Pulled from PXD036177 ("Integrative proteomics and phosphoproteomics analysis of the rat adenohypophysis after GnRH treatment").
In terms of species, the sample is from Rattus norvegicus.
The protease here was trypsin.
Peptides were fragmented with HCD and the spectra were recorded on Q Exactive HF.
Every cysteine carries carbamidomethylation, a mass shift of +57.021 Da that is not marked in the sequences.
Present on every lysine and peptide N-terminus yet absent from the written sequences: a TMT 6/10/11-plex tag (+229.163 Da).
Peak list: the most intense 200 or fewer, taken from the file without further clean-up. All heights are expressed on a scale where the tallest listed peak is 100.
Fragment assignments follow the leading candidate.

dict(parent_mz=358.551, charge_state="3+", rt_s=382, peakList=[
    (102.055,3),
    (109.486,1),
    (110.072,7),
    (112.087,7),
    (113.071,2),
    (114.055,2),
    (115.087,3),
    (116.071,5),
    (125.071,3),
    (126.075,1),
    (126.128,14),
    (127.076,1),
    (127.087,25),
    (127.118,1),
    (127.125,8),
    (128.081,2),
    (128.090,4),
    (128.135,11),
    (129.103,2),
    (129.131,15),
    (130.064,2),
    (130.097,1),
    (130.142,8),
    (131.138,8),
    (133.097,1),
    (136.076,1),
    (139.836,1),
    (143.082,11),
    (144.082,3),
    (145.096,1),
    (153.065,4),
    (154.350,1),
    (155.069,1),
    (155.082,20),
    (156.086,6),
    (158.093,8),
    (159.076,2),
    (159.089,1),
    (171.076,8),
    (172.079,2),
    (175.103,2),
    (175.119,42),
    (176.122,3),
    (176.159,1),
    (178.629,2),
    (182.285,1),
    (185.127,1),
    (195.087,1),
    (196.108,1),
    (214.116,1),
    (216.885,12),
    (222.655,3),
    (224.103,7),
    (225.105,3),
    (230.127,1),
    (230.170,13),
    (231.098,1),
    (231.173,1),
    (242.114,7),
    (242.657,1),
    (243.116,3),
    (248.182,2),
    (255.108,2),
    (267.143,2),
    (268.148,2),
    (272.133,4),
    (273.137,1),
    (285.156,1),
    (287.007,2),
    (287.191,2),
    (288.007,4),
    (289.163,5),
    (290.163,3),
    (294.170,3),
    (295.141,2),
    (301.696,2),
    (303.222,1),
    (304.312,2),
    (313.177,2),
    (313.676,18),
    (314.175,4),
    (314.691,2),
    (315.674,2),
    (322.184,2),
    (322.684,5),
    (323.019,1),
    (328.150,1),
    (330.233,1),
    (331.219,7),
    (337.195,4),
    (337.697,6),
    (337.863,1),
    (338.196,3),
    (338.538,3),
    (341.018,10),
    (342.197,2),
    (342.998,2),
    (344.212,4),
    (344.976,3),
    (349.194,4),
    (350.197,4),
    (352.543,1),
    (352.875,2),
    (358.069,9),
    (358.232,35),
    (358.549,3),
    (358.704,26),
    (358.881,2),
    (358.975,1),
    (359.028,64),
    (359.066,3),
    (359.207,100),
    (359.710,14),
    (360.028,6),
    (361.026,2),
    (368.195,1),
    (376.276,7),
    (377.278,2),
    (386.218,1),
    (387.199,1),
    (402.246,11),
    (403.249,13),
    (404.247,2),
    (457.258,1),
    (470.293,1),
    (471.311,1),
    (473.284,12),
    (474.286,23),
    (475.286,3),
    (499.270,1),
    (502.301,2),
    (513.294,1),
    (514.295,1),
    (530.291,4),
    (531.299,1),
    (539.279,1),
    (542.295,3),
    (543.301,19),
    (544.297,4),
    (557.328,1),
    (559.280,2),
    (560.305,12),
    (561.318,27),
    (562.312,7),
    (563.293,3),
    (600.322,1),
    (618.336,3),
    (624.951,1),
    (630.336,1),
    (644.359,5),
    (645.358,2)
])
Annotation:
mz,ion
112.087,imm R-NH3
126.128,reporter ion
127.125,reporter ion
128.135,reporter ion
129.131,reporter ion
130.142,reporter ion
131.138,reporter ion
158.093,y1-NH3+
175.119,y1+
176.122,y1+ M+1
230.170,whole tag
231.173,whole tag M+1
272.133,y2-NH3+
273.137,y2-NH3+ M+1
289.163,y2+
303.222,a1+
315.674,y5++
331.219,b1+
352.543,parent-H2O+++
352.875,parent-NH3+++
358.549,parent+++
358.881,parent+++ M+1
402.246,y3+
630.336,y5+
Matches:
1. TLPMINR (98%)
Mods: only the fixed ones; Molecular formula: C44[13C]4H85N12[15N]O12S; Backbone bonds with an ion: 5 of 6; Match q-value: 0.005